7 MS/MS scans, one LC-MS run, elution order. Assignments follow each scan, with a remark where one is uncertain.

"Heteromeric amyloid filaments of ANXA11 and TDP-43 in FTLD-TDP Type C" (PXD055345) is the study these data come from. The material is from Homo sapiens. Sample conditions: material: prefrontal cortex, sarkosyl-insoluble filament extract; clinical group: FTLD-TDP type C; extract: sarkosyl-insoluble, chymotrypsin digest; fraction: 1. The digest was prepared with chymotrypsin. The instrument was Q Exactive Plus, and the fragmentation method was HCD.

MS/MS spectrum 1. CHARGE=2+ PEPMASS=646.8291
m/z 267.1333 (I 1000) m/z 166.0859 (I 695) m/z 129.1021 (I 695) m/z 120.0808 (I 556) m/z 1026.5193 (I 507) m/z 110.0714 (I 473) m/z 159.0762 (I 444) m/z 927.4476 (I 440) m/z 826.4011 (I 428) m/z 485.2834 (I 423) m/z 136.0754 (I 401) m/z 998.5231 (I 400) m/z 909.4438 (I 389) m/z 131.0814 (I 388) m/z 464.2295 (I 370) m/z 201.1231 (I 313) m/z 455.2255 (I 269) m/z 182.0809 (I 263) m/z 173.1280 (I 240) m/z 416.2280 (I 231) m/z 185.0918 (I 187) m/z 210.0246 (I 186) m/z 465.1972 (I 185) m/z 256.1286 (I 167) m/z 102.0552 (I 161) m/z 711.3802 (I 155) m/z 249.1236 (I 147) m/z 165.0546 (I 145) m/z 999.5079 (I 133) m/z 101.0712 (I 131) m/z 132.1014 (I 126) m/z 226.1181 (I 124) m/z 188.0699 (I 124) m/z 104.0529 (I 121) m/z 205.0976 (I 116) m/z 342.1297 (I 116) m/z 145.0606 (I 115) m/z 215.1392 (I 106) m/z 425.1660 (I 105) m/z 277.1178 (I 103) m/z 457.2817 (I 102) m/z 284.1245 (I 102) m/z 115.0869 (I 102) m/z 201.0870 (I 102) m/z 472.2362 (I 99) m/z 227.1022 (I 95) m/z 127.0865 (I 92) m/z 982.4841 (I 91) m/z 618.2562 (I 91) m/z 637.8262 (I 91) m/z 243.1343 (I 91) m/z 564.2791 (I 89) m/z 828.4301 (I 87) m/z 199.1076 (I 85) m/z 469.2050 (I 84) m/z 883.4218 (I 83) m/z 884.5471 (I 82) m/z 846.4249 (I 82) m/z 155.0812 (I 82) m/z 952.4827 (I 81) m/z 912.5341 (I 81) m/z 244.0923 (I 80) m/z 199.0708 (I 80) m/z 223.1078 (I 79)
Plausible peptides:
  QRSIPEDTVTF (0.99)
Calculated monoisotopic mass: 1291.6408 Da | Share of listed intensity explained: 51% | Bonds covered: 6 of 10 | Observed mass: 1291.644 Da | Stretches of unproven order: Q1-I4, P5-E6
Fragment assignments:
  166.09 y1
  267.13 y2
  485.28 b4
  711.38 b6
  826.40 b7
  927.45 b8
  464.23 b8^2+
  1026.52 b9
  564.28 b10^2+
  249.12 y2-18
  909.44 b8-18
  455.23 b8-18^2+
  101.07 a1
  998.52 a9
  637.83 p-18^2+
  173.13 int SI-28
  199.11 int PE-28
  201.12 int SI
  227.10 int PE
  342.13 int PED
  102.06 imm E
  120.08 imm F

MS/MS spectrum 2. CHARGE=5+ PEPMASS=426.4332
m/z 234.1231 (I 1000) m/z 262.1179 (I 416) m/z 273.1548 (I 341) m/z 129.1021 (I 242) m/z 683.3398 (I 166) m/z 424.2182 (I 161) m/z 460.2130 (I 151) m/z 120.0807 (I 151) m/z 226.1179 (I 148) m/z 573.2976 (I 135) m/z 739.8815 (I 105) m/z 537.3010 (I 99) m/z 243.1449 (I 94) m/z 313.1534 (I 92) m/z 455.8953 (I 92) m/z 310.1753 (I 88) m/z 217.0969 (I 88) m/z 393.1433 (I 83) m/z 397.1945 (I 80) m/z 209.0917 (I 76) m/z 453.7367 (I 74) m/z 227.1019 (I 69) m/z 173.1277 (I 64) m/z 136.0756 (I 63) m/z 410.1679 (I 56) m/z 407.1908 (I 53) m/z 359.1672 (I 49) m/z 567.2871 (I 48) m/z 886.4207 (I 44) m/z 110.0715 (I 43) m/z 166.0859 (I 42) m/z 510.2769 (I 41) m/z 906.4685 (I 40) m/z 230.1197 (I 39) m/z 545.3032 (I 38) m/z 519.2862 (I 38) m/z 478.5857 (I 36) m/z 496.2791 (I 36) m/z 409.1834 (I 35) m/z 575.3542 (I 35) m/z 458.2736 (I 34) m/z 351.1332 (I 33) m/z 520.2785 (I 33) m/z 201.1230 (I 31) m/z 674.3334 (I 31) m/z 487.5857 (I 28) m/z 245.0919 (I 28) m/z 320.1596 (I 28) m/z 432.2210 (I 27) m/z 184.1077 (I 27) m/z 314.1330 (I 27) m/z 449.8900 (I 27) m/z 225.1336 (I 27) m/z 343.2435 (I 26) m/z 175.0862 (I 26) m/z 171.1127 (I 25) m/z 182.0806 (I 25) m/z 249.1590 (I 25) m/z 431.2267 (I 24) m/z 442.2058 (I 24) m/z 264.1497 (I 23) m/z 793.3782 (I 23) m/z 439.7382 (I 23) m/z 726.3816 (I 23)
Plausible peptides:
  SDRTIPTDKHVDLLINKY (0.99)
Calculated monoisotopic mass: 2127.1324 Da | Share of listed intensity explained: 29% | Bonds covered: 10 of 17 | Observed mass: 2127.130 Da | Stretches of unproven order: S1-R3, P6-D8, K9-D12
Fragment assignments:
  182.08 y1
  310.18 y2
  424.22 y3
  537.30 y4
  519.29 y13^3+
  359.17 b3
  460.21 b4
  573.30 b5
  886.42 b8
  683.34 b12^2+
  455.90 b12^3+
  739.88 b13^2+
  407.19 y3-17
  520.28 y4-17
  442.21 b4-18
  567.29 b10-18^2+
  674.33 b12-18^2+
  432.22 a4
  545.30 a5
  314.13 int PTD
  110.07 imm H
  136.08 imm Y

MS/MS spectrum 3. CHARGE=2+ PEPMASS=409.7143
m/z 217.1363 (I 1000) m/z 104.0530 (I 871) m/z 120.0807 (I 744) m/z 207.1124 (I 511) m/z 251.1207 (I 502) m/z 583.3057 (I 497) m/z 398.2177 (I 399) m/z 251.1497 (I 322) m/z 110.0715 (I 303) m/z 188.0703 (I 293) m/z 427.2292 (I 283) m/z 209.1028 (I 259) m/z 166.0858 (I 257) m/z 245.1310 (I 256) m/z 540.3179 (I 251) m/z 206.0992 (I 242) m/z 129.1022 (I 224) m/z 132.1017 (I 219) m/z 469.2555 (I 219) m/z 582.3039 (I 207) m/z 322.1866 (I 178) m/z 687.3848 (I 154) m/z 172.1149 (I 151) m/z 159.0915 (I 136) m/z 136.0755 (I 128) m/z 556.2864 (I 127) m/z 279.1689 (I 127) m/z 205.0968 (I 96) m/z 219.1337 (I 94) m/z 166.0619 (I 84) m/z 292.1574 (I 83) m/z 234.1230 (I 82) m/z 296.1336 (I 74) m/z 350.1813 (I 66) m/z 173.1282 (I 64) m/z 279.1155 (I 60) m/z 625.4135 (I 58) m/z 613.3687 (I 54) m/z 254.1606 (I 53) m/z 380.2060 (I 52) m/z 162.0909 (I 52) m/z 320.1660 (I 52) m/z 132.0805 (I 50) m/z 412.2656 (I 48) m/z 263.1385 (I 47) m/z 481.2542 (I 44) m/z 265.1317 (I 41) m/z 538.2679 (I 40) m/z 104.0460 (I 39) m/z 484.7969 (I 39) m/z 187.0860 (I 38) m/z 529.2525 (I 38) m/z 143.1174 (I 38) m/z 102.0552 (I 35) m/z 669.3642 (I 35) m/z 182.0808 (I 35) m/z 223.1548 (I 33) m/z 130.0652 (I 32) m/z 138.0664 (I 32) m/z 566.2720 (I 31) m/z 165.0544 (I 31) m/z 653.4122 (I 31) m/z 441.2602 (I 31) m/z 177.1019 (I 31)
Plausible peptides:
  MFIHASL (0.99)
Calculated monoisotopic mass: 817.4156 Da | Share of listed intensity explained: 42% | Bonds covered: 6 of 6 | Observed mass: 817.414 Da | Stretches of unproven order: none
Fragment assignments:
  132.10 y1
  219.13 y2
  427.23 y4
  540.32 y5
  687.38 y6
  279.12 b2
  529.25 b4
  265.13 b4^2+
  669.36 y6-18
  251.12 a2
  296.13 int HAS
  322.19 int IHA
  398.22 int FIH
  469.26 int FIHA
  104.05 imm M
  110.07 imm H
  120.08 imm F

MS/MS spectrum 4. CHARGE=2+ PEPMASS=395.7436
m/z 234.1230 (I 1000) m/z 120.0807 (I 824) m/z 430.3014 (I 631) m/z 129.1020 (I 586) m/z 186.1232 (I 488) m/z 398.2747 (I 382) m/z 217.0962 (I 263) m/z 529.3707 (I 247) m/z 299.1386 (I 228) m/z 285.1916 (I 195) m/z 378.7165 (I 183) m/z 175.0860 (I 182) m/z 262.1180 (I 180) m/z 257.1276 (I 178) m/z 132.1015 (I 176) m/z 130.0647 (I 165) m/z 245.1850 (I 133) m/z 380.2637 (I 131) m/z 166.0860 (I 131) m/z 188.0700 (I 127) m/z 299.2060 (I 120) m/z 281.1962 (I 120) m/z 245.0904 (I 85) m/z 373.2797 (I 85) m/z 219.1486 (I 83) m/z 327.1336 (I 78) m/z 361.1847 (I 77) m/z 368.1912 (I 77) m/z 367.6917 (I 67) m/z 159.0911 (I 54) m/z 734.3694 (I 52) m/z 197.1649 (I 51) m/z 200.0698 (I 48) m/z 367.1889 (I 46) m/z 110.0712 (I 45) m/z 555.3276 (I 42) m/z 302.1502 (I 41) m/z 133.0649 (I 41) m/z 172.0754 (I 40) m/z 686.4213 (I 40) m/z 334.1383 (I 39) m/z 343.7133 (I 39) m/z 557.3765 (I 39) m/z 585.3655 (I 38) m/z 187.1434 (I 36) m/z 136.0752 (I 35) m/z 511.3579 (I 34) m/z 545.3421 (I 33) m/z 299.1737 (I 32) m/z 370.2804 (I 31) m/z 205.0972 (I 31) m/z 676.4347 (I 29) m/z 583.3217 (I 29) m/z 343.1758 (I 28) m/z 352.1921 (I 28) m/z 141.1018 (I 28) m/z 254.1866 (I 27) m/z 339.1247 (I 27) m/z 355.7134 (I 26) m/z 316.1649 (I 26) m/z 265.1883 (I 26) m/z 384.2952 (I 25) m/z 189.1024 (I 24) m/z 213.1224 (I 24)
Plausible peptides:
  NFVGKIL (0.70)
  NFVGKLL (0.30)
The I/L forms fit the peaks equally well.
Observed mass: 789.473 Da
Fragment assignments under the best match:
  132.10 y1
  245.19 y2
  373.28 y3
  430.30 y4
  529.37 y5
  265.19 y5^2+
  676.43 y6
  262.12 b2
  361.18 b3
  245.09 b2-17
  343.18 b3-18
  234.12 a2
  186.12 int GK
  285.19 int VGK
  299.21 int GKI
  398.27 int VGKI
  120.08 imm F

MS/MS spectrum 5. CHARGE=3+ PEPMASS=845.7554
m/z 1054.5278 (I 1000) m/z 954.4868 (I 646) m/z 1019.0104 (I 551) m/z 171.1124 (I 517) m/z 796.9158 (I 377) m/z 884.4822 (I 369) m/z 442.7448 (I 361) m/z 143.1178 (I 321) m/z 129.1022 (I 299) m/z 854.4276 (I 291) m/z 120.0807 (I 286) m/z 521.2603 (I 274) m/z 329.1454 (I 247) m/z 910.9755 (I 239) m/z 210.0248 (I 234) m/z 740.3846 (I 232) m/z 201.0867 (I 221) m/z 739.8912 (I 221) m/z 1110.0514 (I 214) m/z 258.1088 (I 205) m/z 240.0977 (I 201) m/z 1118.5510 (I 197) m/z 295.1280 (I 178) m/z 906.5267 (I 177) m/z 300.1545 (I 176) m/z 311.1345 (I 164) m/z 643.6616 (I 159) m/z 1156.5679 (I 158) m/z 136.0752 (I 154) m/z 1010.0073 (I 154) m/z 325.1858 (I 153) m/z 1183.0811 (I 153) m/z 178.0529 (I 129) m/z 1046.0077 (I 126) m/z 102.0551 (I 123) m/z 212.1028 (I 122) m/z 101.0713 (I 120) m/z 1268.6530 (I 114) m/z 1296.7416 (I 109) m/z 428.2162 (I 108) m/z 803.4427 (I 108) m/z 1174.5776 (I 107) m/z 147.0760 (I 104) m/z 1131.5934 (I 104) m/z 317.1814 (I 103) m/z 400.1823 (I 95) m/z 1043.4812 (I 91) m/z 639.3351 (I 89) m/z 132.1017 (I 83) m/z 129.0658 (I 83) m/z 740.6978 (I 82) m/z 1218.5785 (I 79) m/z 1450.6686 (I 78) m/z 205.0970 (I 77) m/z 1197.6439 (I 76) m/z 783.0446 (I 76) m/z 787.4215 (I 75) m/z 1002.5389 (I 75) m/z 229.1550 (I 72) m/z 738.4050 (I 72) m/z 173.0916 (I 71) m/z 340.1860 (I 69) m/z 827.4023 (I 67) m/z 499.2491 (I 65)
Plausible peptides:
  VAEQAESIDNPLHEAAKRGNLSW (0.99)
Calculated monoisotopic mass: 2534.2514 Da | Share of listed intensity explained: 63% | Bonds covered: 14 of 22 | Observed mass: 2534.244 Da | Stretches of unproven order: P11-L12, A15-S22
Fragment assignments:
  205.10 y1
  1002.54 y9
  1131.59 y10
  1268.65 y11
  739.89 y13^2+
  796.92 y14^2+
  854.43 y15^2+
  910.98 y16^2+
  954.49 y17^2+
  1019.01 y18^2+
  1054.53 y19^2+
  1118.55 y20^2+
  1183.08 y21^2+
  1218.58 y22^2+
  171.11 b2
  300.15 b3
  428.22 b4
  499.25 b5
  1010.01 y18-18^2+
  1046.01 y19-17^2+
  1110.05 y20-17^2+
  1174.58 y21-17^2+
  143.12 a2
  173.09 int AE-28
  201.09 int AE
  212.10 int NP
  240.10 int EQ-18
  258.11 int EQ
  311.13 int AEQ-18
  325.19 int NPL
  329.15 int AEQ
  400.18 int AEQA
  101.07 imm Q
  102.06 imm E

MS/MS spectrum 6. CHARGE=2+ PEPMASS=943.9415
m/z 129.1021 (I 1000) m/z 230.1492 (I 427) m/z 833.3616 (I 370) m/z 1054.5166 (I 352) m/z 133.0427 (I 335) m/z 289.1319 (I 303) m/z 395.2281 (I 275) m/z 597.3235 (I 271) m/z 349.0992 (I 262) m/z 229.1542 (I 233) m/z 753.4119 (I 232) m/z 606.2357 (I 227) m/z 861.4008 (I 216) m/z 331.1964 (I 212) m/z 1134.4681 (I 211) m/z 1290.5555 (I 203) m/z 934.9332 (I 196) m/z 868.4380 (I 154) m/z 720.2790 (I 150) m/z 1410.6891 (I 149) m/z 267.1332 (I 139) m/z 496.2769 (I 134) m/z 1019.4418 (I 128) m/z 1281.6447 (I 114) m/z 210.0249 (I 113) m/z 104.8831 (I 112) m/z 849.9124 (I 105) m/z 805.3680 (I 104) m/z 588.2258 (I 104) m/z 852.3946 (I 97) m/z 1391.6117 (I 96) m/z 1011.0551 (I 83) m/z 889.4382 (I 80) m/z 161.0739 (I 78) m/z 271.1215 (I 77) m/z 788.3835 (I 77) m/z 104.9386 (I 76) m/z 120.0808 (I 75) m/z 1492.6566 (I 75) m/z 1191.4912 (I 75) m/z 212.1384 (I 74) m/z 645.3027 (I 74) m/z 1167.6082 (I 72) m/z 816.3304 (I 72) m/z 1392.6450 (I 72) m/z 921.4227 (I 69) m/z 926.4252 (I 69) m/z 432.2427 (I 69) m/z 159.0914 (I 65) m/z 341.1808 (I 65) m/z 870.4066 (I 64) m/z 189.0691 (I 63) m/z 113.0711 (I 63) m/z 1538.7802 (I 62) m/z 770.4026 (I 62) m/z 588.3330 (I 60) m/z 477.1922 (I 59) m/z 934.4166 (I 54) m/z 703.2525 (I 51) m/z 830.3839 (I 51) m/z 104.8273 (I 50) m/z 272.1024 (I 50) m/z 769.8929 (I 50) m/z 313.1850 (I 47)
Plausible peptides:
  GMC(cam)KENIWDGVTTKTF (0.99)
Calculated monoisotopic mass: 1885.8703 Da | Share of listed intensity explained: 71% | Bonds covered: 14 of 15 | Observed mass: 1885.868 Da | Stretches of unproven order: G1-M2
Fragment assignments:
  267.13 y2
  395.23 y3
  496.28 y4
  597.32 y5
  753.41 y7
  868.44 y8
  1054.52 y9
  1167.61 y10
  1281.64 y11
  1410.69 y12
  1538.78 y13
  769.89 y13^2+
  849.91 y14^2+
  189.07 b2
  349.10 b3
  477.19 b4
  606.24 b5
  720.28 b6
  833.36 b7
  1019.44 b8
  1134.47 b9
  1191.49 b10
  1290.56 b11
  1391.61 b12
  1492.66 b13
  861.40 b15^2+
  588.23 b5-18
  703.25 b6-17
  816.33 b7-17
  852.39 b15-18^2+
  161.07 a2
  805.37 a7
  934.93 p-18^2+
  212.14 int TK-18
  230.15 int TK
  289.13 int C(cam)K
  313.19 int TTK-18
  331.20 int TTK
  432.24 int TTKT
  120.08 imm F
  133.04 imm C(cam)
  159.09 imm W

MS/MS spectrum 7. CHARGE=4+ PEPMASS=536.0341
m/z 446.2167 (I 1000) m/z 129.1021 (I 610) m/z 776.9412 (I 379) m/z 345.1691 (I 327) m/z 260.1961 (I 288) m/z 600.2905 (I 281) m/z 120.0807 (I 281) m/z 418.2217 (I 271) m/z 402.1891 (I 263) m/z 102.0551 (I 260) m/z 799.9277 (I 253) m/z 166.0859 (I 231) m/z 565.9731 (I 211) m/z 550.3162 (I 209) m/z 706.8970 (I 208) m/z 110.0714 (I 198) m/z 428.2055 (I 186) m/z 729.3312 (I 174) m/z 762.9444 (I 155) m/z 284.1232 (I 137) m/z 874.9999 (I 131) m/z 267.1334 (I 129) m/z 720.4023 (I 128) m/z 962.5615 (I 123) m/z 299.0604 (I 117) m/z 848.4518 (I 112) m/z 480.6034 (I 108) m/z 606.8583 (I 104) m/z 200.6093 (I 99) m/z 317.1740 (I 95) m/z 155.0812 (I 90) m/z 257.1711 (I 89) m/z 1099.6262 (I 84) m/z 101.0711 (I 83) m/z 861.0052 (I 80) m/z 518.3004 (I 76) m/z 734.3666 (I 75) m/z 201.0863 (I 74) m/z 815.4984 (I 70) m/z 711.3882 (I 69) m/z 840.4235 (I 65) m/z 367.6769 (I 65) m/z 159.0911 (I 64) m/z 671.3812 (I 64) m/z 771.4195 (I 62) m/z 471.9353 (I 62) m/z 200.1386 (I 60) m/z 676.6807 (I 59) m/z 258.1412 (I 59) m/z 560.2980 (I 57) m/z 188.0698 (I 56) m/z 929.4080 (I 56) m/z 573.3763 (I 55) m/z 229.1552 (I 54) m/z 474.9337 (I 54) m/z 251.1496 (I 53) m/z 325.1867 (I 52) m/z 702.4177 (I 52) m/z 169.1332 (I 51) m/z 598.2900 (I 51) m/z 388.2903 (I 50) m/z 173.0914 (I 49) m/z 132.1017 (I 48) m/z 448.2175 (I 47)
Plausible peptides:
  RGMTPGEAEIHFLENAKKL (0.99)
Calculated monoisotopic mass: 2140.1099 Da | Share of listed intensity explained: 61% | Bonds covered: 15 of 18 | Observed mass: 2140.107 Da | Stretches of unproven order: R1-M3, N15-A16
Fragment assignments:
  132.10 y1
  260.20 y2
  388.29 y3
  573.38 y5
  702.42 y6
  815.50 y7
  962.56 y8
  1099.63 y9
  550.32 y9^2+
  606.86 y10^2+
  671.38 y11^2+
  706.90 y12^2+
  771.42 y13^2+
  799.93 y14^2+
  848.45 y15^2+
  565.97 y15^3+
  345.17 b3
  173.09 b3^2+
  446.22 b4
  600.29 b6
  729.33 b7
  929.41 b9
  428.21 b4-18
  317.17 a3
  418.22 a4
  155.08 int PG
  200.14 int AK
  201.09 int EA
  251.15 int IH
  284.12 int PGE
  102.06 imm E
  110.07 imm H
  120.08 imm F